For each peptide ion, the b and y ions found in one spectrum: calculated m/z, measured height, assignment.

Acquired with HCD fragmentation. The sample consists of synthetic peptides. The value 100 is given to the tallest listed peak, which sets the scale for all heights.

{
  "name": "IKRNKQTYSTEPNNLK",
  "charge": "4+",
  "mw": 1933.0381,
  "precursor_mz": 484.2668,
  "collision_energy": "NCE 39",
  "peak_mz": [147.113,242.186,260.197,293.171,320.716,374.240,384.746,398.287,435.269,488.283,512.330,516.801,560.317,585.336,610.841,640.425,768.484,869.532],
  "y": [31,4,10,42,3,18,5,3,14,24,3,16,10,100,9,8,5,3],
  "ion": ["y1","b2","y2","y5++","b5++","y3","b6++","b3","b7++","y4","b4","b8++","b9++","y5","b10++","b5","b6","b7"]
}

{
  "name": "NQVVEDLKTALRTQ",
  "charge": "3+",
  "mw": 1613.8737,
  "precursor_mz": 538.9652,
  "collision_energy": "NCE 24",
  "peak_mz": [147.076,243.109,342.177,345.201,404.225,409.248,441.246,465.790,514.275,517.309,523.304,587.825,637.359,685.315,686.893,689.394,750.923],
  "y": [11,35,11,2,1,3,2,16,3,6,6,18,74,2,100,9,4],
  "ion": ["y1","b2","b3","y6++","y3","y7++","b4","y8++","b9++","y4","y9++","y10++","y11++","b6","y12++","y6","y13++"]
}

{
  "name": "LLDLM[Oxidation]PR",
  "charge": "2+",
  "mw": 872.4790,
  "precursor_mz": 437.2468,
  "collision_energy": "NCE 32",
  "peak_mz": [175.119,227.175,272.172,342.202,419.207,532.291,647.318,760.402],
  "y": [3,15,12,7,7,28,100,29],
  "ion": ["y1","b2","y2","b3","y3","y4","y5","y6"]
}

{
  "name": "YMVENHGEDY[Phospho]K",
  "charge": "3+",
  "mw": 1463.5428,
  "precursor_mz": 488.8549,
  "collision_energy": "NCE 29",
  "peak_mz": [147.113,295.111,390.142,414.650,471.671,505.169,536.193,585.727,651.247,691.233,828.292,942.335,1071.378],
  "y": [17,14,46,12,22,9,17,100,49,30,11,9,4],
  "ion": ["y1","b2","y2","y6++","y7++","y3","y8++","y9++","y10++","y5","y6","y7","y8"]
}

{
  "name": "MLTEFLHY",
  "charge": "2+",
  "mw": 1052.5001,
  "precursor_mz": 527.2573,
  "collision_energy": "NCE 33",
  "peak_mz": [182.081,245.132,290.150,319.140,346.180,405.195,432.224,579.293,708.335,809.383,922.467],
  "y": [13,24,2,100,6,2,17,20,16,79,22],
  "ion": ["y1","b2","y4++","y2","b3","y6++","y3","y4","y5","y6","y7"]
}

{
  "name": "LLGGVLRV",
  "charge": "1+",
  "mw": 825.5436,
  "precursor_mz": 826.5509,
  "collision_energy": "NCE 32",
  "peak_mz": [227.175,274.187,284.197,341.218,387.271,440.287,543.361,553.371,600.383,709.472],
  "y": [25,17,8,48,11,100,10,27,27,99],
  "ion": ["b2","y2","b3","b4","y3","b5","y5","b6","y6","b7"]
}

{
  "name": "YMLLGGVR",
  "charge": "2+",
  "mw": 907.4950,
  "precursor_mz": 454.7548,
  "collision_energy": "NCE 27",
  "peak_mz": [175.119,295.111,307.703,331.209,388.230,408.195,501.314,614.398,745.439],
  "y": [5,41,2,4,42,11,48,100,21],
  "ion": ["y1","b2","y6++","y3","y4","b3","y5","y6","y7"]
}

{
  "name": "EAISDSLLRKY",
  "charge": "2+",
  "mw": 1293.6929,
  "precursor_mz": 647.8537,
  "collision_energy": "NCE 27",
  "peak_mz": [182.081,201.087,310.176,314.171,390.242,401.203,447.756,466.277,491.272,493.269,516.230,547.814,579.361,583.332,603.262,692.445,716.346,779.477,894.504,981.536,985.531,1094.620,1113.626],
  "y": [31,48,8,13,4,8,3,19,28,3,5,56,16,19,3,10,1,37,28,100,9,16,5],
  "ion": ["y1","b2","y2","b3","y6++","b4","y7++","y3","y8++","b9++","b5","y9++","y4","y10++","b6","y5","b7","y6","y7","y8","b9","y9","b10"]
}

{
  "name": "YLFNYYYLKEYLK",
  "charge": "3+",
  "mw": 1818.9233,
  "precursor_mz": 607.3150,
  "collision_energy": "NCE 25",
  "peak_mz": [147.113,277.155,552.303,560.308,641.840,680.398,698.861,772.395,793.482,828.937,956.545,1119.609,1282.672],
  "y": [2,17,2,1,4,2,13,100,2,18,3,3,2],
  "ion": ["y1","b2","y4","y8++","y9++","y5","y10++","y11++","y6","y12++","y7","y8","y9"]
}

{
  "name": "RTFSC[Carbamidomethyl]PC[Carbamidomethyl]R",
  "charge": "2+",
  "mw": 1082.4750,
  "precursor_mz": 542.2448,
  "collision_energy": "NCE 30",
  "peak_mz": [175.119,258.156,405.224,432.202,492.257,592.233,652.287,679.265,826.333,909.371,927.381],
  "y": [80,3,10,16,17,4,100,22,27,49,88],
  "ion": ["y1","b2","b3","y3","b4","y4","b5","y5","y6","b7","y7"]
}

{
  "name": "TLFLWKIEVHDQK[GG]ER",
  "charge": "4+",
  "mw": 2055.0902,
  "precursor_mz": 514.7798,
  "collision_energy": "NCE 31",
  "peak_mz": [175.119,215.139,362.207,423.218,463.726,513.260,527.943,546.299,565.637,577.781,614.660,634.323,652.355,661.371,674.358,698.371,789.385,791.410,847.952,926.444,1025.512,1154.555],
  "y": [4,17,2,1,8,14,21,3,19,10,100,29,17,3,7,33,13,44,8,6,2,3],
  "ion": ["y1","b2","b3","y9+++","y6++","y7++","y11+++","y3","y12+++","y8++","y13+++","y9++","y14+++","b5","y4","y10++","y5","y11++","y12++","y6","y7","y8"]
}

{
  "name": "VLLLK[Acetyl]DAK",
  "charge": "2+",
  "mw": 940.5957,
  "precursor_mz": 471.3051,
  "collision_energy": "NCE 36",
  "peak_mz": [147.113,213.160,218.150,326.244,333.177,503.282,616.366,729.451,842.535],
  "y": [9,55,37,5,37,66,68,100,23],
  "ion": ["y1","b2","y2","b3","y3","y4","y5","y6","y7"]
}